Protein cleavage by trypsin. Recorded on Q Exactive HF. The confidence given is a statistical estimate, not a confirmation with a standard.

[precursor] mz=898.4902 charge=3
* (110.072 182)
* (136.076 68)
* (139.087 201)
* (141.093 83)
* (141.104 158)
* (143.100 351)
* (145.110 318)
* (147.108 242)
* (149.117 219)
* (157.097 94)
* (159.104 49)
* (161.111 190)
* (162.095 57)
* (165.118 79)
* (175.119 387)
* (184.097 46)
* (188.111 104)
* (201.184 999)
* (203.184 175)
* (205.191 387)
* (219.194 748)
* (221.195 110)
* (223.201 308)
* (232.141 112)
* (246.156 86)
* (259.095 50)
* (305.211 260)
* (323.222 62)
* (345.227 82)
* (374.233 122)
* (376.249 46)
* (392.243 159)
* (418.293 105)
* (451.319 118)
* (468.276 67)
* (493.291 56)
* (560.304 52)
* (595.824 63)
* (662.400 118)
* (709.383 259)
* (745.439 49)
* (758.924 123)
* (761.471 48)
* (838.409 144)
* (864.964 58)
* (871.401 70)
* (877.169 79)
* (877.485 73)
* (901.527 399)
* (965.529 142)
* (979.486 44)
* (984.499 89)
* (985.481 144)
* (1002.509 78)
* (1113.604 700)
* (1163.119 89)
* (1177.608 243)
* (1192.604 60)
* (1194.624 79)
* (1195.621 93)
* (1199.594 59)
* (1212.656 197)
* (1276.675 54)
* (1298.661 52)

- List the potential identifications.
  [iTRAQ8plex]-STSEEFK[iTRAQ8plex]VPDGM[Oxidation]VGFIIGR (0.90)

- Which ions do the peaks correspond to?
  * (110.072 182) none
* (136.076 68) none
* (139.087 201) none
* (141.093 83) none
* (141.104 158) none
* (143.100 351) none
* (145.110 318) none
* (147.108 242) none
* (149.117 219) none
* (157.097 94) none
* (159.104 49) none
* (161.111 190) none
* (162.095 57) none
* (165.118 79) none
* (175.119 387) y1
* (184.097 46) none
* (188.111 104) none
* (201.184 999) none
* (203.184 175) none
* (205.191 387) none
* (219.194 748) none
* (221.195 110) none
* (223.201 308) none
* (232.141 112) y2
* (246.156 86) none
* (259.095 50) none
* (305.211 260) intact tag
* (323.222 62) none
* (345.227 82) y3
* (374.233 122) none
* (376.249 46) none
* (392.243 159) b1
* (418.293 105) none
* (451.319 118) none
* (468.276 67) none
* (493.291 56) b2
* (560.304 52) none
* (595.824 63) none
* (662.400 118) y6
* (709.383 259) b7^2
* (745.439 49) none
* (758.924 123) b8^2
* (761.471 48) y7
* (838.409 144) b5
* (864.964 58) b10^2
* (871.401 70) none
* (877.169 79) none
* (877.485 73) none
* (901.527 399) y9-CH4SO
* (965.529 142) y9
* (979.486 44) none
* (984.499 89) none
* (985.481 144) b6
* (1002.509 78) none
* (1113.604 700) y11-CH4SO
* (1163.119 89) none
* (1177.608 243) y11
* (1192.604 60) none
* (1194.624 79) none
* (1195.621 93) none
* (1199.594 59) none
* (1212.656 197) none
* (1276.675 54) y12
* (1298.661 52) none

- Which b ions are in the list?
  b1, b2, b5, b6, b7, b8 and b10.

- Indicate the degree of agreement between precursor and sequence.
  Calculated m/z 898.4858 implies an error of +4.9 ppm.